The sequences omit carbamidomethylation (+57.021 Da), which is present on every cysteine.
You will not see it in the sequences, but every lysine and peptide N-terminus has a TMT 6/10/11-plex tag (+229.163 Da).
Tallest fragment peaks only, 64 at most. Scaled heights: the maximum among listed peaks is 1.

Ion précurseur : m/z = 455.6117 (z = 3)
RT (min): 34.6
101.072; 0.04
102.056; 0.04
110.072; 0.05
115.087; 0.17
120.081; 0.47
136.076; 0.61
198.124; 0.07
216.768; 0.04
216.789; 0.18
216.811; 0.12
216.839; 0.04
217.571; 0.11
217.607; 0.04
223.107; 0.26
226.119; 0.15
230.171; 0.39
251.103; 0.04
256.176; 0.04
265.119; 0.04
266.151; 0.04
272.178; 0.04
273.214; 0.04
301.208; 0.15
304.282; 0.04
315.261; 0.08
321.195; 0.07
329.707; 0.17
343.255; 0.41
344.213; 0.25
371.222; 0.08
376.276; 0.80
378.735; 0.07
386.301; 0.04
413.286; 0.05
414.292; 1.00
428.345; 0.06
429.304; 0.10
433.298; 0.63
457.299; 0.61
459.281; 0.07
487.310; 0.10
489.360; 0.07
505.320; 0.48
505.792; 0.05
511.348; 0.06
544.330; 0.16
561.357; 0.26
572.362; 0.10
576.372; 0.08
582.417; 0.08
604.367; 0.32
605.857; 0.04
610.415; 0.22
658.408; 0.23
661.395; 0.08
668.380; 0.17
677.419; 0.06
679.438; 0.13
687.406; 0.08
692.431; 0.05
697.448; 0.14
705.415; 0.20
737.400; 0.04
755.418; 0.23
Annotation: 414.292 [b2], 376.276 [y1], 136.076 [imm Y], 505.320 [y2], 230.171 [whole tag], 755.418 [y4], 610.415 [b4], 668.380 [y3], 301.208 [b1], 697.448 [b5], 679.438 [b5-H2O], 487.310 [y2-H2O], 582.417 [a4], 511.348 [b3], 737.400 [y4-H2O], 386.301 [a2], 273.214 [a1], 102.056 [imm E]
Interpretation: ALPVSYEK
Estimated probability: 0.99
PTMs: only the fixed ones | Elemental formula: C58[13C]8H107N11[15N]2O17 | Calculated mass: 1363.8117 Da | Mass error: +1.2 ppm | Matched intensity: 43% | Backbone bonds with an ion: 7 of 7 | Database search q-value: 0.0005 | Protein match: Complement component C9 (C9, Q62930) | Residues: 327-334 | Precursor neutral mass: 1363.813 Da | Residues the ladder does not order: none

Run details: Derived from Rattus norvegicus. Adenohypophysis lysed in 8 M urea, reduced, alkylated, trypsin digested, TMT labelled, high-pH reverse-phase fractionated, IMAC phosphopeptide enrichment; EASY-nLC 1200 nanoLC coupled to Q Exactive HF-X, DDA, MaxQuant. Experimental condition: material: adenohypophysis; multiplexed conditions: negative control and GnRH (gonadorelin) treated. Digestion was done with trypsin. For these spectra the fragmentation method was HCD.